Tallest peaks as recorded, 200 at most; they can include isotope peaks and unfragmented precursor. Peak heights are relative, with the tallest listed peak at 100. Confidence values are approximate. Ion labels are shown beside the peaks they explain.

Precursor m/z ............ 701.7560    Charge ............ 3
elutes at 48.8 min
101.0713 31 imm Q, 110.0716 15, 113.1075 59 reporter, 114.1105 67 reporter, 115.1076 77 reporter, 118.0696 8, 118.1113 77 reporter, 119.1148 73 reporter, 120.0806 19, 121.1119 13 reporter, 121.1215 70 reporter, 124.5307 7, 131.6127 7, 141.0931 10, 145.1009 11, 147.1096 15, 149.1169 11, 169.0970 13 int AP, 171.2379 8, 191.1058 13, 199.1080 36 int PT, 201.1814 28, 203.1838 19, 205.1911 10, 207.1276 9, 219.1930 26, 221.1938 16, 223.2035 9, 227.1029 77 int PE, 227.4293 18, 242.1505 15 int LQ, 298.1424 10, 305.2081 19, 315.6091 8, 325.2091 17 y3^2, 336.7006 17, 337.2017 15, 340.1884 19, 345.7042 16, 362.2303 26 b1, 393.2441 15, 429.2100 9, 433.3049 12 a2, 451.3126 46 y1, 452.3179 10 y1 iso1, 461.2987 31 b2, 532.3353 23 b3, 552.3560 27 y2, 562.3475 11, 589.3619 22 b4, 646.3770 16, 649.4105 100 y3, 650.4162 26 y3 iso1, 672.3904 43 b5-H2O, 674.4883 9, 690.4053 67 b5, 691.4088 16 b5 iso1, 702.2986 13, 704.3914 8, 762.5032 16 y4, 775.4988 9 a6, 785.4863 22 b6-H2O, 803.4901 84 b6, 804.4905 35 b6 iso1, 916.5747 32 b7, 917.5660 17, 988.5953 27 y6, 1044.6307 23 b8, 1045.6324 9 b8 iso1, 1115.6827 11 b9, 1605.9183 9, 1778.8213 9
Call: (itraq8)-GVAGTLLQAPELPTK(itraq8)
Certainty: confident
Other contenders: none found
Mods: an iTRAQ 8-plex tag on the N-terminus and an iTRAQ 8-plex tag on K15
Calculated mass: 2102.2561 Da
Mass error: -4.7 ppm
Backbone bonds with an ion: 13 of 14

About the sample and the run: The biological source of the sample is Capra hircus. Sample details: strain: Anhui white goat; material: ovary; itraq mix: prepubertal and pubertal ovaries. Protease: trypsin. The experiment used Q Exactive HF as its mass spectrometer.